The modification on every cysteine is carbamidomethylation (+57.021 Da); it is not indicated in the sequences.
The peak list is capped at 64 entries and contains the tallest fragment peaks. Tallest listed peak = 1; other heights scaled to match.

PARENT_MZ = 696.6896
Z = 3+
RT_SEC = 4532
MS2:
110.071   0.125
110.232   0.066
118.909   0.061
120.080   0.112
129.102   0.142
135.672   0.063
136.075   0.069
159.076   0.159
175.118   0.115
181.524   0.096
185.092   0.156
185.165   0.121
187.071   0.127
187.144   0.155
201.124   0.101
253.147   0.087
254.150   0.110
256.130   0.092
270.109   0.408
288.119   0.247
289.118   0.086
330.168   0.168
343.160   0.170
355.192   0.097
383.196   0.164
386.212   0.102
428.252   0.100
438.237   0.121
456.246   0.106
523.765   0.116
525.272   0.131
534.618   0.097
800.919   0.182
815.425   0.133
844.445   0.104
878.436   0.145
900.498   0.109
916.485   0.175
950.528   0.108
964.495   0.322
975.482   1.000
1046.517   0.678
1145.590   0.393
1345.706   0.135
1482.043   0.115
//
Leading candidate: DATLSPSASLVAPGHAFAYGR
Confidence: very strong
Competing matches: n/a
Modified residues: none
Calculated mass: 2087.0436 Da
Explained intensity: 64%
Bond coverage: 10 of 20
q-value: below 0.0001
From protein: Uncharacterized protein (TGME49_304640, A0A125YTH9)
Protein positions: 820-840
Residues the ladder does not order: D1-A2, P6-A8, S9-L10, G14-G20
Fragment assignments: y9 at 975.482, y10 at 1046.517, b3-H2O at 270.109, y11 at 1145.590, b3 at 288.119, y16 2+ at 800.919, internal-SPSA at 343.160, b4-H2O at 383.196, a2 at 159.076, internal-SP at 185.092, y8 at 878.436, y13 at 1345.706, b2 at 187.071, imm H at 110.071, y10 2+ at 523.765, y1 at 175.118, imm F at 120.080, internal-PSASL at 456.246, y17 2+ at 844.445, internal-LS at 201.124, internal-PSA at 256.130, imm Y at 136.075

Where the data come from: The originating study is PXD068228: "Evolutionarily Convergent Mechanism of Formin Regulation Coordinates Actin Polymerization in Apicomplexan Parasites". Material from Toxoplasma gondii ME49 was analysed. Bead-bound proteins boiled in reducing buffer, partly separated on 12% Bis-Tris gel, Coomassie-stained, excised, reduced, alkylated, trypsin-digested in gel; 2 h C18 nanoLC on Orbitrap Eclipse, data-dependent HCD MS2. Sample conditions: strain: ME49; extract: in-gel tryptic digest. Digestion was done with trypsin. Analysis was carried out on Orbitrap Eclipse.